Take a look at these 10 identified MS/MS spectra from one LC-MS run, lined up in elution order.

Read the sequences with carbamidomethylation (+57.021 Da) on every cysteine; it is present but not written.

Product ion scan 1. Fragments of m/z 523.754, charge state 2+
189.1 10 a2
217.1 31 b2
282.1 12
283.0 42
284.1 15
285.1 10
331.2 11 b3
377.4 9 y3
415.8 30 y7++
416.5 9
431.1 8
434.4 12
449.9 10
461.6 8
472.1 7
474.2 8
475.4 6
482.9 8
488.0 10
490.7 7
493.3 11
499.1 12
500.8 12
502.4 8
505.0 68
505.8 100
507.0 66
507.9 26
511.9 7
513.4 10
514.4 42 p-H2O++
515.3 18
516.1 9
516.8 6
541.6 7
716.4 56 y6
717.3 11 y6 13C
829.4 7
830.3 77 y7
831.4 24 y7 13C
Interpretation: SENPLETEK (near certain, 99%)
From protein: 33 kDa chaperonin (hslO, A0ABT5UTP3); Protein positions: 98-106; Taxon: Eubacterium limosum

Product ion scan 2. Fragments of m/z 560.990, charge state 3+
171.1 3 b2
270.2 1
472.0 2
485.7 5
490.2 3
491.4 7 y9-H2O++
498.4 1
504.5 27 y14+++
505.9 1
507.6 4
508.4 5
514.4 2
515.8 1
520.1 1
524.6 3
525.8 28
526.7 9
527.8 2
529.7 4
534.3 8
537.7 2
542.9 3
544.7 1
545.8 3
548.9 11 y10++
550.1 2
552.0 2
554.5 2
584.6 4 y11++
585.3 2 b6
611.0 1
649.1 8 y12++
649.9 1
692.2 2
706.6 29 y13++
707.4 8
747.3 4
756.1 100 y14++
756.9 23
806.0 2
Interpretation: AVVDEAPKPLKEGVTK (very likely, 90%)
From protein: Large ribosomal subunit protein bL12 (rplL, A0A0U3G159); Protein positions: 91-106; Taxon: Eubacterium limosum

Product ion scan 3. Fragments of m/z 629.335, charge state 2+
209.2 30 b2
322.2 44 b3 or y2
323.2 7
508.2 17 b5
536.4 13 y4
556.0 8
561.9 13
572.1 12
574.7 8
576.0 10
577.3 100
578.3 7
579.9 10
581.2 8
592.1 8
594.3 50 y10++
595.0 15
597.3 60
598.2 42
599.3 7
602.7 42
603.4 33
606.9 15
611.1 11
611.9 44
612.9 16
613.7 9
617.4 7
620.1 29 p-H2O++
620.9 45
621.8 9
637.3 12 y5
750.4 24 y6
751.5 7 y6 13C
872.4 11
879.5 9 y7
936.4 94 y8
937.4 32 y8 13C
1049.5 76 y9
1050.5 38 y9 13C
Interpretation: AHIGELTTLM[Oxidation]R (near certain, 99%)

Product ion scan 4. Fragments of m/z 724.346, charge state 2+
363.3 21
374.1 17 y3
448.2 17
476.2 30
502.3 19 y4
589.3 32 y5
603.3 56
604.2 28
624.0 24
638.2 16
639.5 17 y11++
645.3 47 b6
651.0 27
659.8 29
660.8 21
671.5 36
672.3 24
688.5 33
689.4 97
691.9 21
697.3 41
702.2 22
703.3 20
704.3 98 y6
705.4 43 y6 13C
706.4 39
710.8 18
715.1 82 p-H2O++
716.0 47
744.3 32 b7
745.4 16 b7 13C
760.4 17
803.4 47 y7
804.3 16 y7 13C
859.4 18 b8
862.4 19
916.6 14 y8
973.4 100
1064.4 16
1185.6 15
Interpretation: AVDMDLVDSQQAR (near certain, 99%)
From protein: DNA topoisomerase 1 (topA, A0AAC9QXI7); Protein positions: 127-139; Taxon: Eubacterium limosum

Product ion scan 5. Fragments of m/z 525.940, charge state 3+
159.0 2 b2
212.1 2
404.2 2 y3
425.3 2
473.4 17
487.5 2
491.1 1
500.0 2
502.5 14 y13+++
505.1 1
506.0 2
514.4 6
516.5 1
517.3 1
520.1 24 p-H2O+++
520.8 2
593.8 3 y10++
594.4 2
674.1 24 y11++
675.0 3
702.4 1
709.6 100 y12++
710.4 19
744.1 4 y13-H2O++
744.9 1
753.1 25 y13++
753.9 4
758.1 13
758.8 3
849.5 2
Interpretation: ASACNVIEVIDKEK (very likely, 90%)
From protein: D-alanine--D-alanine ligase (ddl, A0A6N2Z8H5); Protein positions: 184-197; Taxon: Eubacterium limosum

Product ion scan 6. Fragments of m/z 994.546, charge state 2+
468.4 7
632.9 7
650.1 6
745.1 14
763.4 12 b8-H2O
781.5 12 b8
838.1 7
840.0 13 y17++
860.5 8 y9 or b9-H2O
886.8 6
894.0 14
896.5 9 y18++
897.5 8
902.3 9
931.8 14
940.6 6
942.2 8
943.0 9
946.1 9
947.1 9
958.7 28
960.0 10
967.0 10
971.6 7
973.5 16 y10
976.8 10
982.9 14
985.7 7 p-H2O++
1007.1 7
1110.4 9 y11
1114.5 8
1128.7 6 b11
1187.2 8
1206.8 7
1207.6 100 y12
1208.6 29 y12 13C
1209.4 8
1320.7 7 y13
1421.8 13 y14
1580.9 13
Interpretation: VPLVGTTIPHLVQGEDGAGK (very likely, 90%)
From protein: Small ribosomal subunit protein uS5 (rpsE, A0A0U3F725); Protein positions: 76-95; Taxon: Eubacterium limosum

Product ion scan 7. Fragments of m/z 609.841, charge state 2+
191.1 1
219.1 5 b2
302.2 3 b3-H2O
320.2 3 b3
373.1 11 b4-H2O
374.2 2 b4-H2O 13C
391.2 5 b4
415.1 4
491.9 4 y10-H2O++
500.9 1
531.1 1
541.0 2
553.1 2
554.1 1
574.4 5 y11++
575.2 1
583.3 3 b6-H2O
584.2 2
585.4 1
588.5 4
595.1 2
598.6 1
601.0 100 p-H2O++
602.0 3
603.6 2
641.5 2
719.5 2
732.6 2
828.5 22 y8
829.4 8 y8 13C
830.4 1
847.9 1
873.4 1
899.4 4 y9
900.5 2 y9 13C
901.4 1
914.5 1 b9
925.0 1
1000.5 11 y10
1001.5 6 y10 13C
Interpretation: AFTAPIELATGK (near certain, 99%)

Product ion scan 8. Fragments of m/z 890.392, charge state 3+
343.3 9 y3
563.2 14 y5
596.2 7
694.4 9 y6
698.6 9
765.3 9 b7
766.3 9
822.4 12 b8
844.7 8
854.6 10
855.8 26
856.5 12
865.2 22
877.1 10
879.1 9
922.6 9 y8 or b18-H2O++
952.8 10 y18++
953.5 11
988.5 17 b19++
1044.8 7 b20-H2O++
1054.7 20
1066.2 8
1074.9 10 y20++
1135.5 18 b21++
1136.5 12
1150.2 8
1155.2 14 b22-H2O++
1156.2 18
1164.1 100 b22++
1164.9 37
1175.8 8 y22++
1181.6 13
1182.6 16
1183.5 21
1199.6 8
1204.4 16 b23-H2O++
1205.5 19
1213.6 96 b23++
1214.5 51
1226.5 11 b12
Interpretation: TSMSDGWGGSM[Oxidation]IGTEFSDIMYGVPK (very likely, 85%)

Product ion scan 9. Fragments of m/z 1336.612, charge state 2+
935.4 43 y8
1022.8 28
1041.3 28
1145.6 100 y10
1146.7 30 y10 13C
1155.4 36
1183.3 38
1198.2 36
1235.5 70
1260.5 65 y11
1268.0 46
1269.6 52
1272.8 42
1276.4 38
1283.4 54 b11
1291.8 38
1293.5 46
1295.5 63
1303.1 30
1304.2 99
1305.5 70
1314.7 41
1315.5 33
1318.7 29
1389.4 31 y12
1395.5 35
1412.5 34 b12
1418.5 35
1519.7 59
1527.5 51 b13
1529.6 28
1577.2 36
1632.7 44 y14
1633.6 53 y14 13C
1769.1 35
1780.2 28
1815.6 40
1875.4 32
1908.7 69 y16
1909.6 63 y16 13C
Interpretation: IAGDMYIEFNEEDPLSCAEEVIK (very likely, 90%)

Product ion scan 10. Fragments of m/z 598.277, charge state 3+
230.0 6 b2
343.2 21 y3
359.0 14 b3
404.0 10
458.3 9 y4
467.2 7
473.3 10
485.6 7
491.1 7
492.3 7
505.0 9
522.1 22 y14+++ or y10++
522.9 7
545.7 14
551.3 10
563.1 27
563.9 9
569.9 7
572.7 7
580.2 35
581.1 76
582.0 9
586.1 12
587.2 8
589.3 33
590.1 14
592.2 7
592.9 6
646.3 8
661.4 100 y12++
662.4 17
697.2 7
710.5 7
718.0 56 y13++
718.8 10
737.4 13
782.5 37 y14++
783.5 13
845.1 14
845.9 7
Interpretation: NDEIMFGADVKDDPAR (very likely, 90%)

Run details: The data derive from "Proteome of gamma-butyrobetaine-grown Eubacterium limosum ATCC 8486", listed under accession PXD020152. Organism of origin: Eubacterium limosum. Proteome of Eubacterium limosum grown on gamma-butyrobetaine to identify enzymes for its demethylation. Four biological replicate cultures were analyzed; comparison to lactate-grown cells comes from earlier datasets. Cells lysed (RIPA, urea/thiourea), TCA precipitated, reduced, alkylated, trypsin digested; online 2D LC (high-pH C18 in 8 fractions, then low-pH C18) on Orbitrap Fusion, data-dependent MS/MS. The sample: strain: ATCC 8486; genome: CP019962.1; material: cells; treatment: gamma-butyrobetaine as growth substrate; dose: 50 mM; medium: defined anaerobic low salt medium. Digestion: trypsin. Recorded on Orbitrap Fusion. Low-resolution MS/MS; allow 0.5 m/z on fragment masses.